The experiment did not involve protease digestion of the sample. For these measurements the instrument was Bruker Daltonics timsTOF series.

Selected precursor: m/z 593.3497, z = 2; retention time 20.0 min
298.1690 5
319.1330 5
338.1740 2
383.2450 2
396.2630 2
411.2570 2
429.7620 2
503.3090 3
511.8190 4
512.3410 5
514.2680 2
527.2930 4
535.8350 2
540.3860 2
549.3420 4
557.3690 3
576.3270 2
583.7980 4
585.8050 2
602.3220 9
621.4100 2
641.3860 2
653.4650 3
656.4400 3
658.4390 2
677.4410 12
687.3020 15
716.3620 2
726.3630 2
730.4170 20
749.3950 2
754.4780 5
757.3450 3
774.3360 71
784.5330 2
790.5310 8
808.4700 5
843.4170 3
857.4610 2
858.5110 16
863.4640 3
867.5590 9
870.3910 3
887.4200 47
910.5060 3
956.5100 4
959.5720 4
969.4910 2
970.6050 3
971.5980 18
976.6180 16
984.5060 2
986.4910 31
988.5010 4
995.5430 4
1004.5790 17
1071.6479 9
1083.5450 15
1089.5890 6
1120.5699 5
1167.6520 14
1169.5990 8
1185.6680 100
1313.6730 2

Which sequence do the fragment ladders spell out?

Precursor: m/z 593.3497; charge: 2+; neutral mass: 1184.685 Da.

With water plus a proton (19.018) as the starting point, the y ladder from the C-terminus reads:
y2 319.1330: +300.1152 = maybe H + Y, or N + W; order not shown
y 602.3220: +283.1890 = a gap, left open
y 730.4170: +128.0950 = K
y 858.5110: +128.0940 = K
y 971.5980: +113.0870 = L/I
From the last y ion to the intact peptide (MH+): 214.09 = maybe D + V; order not shown

b series, read from the N-terminus, beginning at a proton (1.007):
b 641.3860: +640.3787 = a gap, left open
b 754.4780: +113.0920 = L/I
b 867.5590: +113.0810 = L/I
Taking water and the last b ion from MH+ leaves 300.12 = maybe H + Y, or N + W; order not shown

The complement of y 602.3220 lies 57.01 from b 641.3860: G

Combined: [gap 214.09]LKKGLL[gap 300.1152]. These steps give only the mass of each gap. L is written for L/I.

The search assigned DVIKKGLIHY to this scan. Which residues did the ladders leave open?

DV accounts for the 214.09 gap (calc. 214.095).
HY accounts for the 300.1152 gap (calc. 300.122).
Whole peptide: calculated 1184.692 Da, measured 1184.685.

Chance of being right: 0.99
Assigned peaks: y6 = 730.4170; y8 = 971.5980; y7 = 858.5110; y5 = 602.3220; b8 = 867.5590; y2 = 319.1330; b7 = 754.4780; y4-H2O = 527.2930; y9(2+) = 535.8350; b6 = 641.3860; y7(2+) = 429.7620